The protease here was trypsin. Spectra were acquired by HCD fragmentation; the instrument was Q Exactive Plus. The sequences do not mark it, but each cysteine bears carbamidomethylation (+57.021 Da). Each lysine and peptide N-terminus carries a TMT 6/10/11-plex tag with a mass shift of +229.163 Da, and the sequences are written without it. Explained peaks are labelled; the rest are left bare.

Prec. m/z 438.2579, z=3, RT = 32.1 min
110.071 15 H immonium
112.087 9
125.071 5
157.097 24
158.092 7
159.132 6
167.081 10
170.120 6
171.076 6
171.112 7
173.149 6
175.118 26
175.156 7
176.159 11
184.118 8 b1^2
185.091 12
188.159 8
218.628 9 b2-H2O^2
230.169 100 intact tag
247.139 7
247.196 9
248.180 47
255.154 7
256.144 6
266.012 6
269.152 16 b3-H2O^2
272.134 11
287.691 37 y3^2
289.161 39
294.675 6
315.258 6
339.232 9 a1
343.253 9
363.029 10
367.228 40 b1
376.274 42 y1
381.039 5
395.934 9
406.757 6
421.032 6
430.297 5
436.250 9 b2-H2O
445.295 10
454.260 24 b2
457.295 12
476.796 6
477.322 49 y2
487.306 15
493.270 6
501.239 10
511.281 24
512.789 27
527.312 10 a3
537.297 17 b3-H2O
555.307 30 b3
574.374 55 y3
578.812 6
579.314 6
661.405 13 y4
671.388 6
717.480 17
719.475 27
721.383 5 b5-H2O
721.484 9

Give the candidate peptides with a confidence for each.
#1 HSTPSPTK (prob. 99%)

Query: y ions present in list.
y1, y2, y3 and y4.